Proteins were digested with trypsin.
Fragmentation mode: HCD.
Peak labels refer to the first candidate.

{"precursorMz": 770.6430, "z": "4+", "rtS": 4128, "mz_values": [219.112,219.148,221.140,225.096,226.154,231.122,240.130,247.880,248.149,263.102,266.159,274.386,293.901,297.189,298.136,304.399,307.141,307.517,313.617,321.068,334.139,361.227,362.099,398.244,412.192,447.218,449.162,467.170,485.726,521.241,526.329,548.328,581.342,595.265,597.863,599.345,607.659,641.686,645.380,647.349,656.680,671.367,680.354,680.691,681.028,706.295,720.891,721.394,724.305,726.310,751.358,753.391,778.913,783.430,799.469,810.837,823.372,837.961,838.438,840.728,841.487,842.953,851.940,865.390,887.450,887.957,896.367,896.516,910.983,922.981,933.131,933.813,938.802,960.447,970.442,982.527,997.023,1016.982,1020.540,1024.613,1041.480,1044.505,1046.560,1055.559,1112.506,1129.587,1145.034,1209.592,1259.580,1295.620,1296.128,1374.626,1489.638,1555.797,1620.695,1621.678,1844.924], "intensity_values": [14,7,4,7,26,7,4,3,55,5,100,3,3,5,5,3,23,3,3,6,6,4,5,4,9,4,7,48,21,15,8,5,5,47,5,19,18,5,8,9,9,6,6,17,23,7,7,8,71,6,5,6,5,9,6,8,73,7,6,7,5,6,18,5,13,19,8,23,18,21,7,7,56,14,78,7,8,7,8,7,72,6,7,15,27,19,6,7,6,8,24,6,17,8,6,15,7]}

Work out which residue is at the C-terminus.
Lysine (K).

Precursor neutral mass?
3078.543 Da [(m/z − 1.00728) × 4].

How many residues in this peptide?
Its length is 26 residues.

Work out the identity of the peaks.
307.141 -> y2, 467.170 -> y3, 595.265 -> y4, 298.136 -> y4 2+, 724.305 -> y5, 823.372 -> y6, 412.192 -> y6 2+, 970.442 -> y7, 485.726 -> y7 2+, 1041.480 -> y8, 521.241 -> y8 2+, 1112.506 -> y9, 1259.580 -> y10, 1374.626 -> y11, 1489.638 -> y12, 1620.695 -> y13, 810.837 -> y13 2+, 1145.034 -> y19 2+, 938.802 -> y24 3+, 266.159 -> b2, 307.517 -> b8 3+, 581.342 -> b10 2+, 645.380 -> b11 2+, 910.983 -> b16 2+, 607.659 -> b16 3+, 656.680 -> b17 3+, 680.354 -> b18 3+, 1055.559 -> b19 2+, 449.162 -> y3-H2O, 706.295 -> y5-H2O, 248.149 -> b2-H2O, 1046.560 -> b19-H2O 2+, 219.112 -> int. FA, 226.154 -> int. KP, 263.102 -> int. DF, 297.189 -> int. PKA, 321.068 -> int. C(cam)C(cam), 334.139 -> int. DFA, 362.099 -> int. MDD, 447.218 -> int. AFVE, 526.329 -> int. PKATK

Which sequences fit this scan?
1. HKPKATKEQLKAVMDDFAAFVEKC(cam)C(cam)K - 99%

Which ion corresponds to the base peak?
m/z 266.159 is b2: the first 2 residues (HK), charge 1+.

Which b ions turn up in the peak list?
b2, b8, b10, b11, b16, b17, b18 and b19.

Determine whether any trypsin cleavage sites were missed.
Yes, 4; the enzyme did not cut after K4, K7, K11 and K23.

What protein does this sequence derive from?
Albumin (ALB, P02768), residues 559 to 584.